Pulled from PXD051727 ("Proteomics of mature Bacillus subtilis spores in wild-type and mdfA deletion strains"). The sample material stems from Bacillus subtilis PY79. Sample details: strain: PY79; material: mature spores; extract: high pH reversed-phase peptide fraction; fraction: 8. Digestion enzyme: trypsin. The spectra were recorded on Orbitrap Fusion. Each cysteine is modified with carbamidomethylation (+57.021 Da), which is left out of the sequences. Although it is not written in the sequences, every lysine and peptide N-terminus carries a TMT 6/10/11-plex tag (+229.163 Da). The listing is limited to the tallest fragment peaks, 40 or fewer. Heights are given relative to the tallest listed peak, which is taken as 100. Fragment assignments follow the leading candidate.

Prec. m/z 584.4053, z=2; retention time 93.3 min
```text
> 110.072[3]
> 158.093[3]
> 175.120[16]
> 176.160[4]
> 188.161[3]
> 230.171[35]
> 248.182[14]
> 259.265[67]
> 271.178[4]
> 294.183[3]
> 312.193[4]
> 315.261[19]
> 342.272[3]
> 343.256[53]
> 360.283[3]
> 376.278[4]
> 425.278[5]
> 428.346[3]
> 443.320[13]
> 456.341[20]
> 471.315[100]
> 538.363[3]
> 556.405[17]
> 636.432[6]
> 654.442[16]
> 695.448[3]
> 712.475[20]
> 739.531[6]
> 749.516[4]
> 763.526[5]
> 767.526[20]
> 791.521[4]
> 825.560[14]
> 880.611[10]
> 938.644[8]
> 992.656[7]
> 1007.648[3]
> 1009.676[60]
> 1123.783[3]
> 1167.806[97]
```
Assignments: 158.09 [y1-NH3] | 175.12 [y1] | 230.17 [intact tag] | 271.18 [y2-NH3] | 294.18 [int(LPT-H2O)] | 312.19 [int(LPT)] | 315.26 [a1] | 343.26 [b1] | 425.28 [int(LPTL)] | 428.35 [a2] | 456.34 [b2] | 538.36 [int(PTLLL)] | 636.43 [b4-H2O] | 654.44 [b4] | 695.45 [y6-NH3] | 712.48 [y6] | 739.53 [a5] | 749.52 [b5-H2O] | 767.53 [b5] | 825.56 [y7] | 880.61 [b6] | 1167.81 [precursor]
Sequence: LLPTLLLR - confident
Monoisotopic mass: 1166.7954 Da | Cleavages seen: 6 of 7 | Organism: Bacillus subtilis | Neutral mass: 1166.796 Da | Order not fixed by the main ion series: P3-T4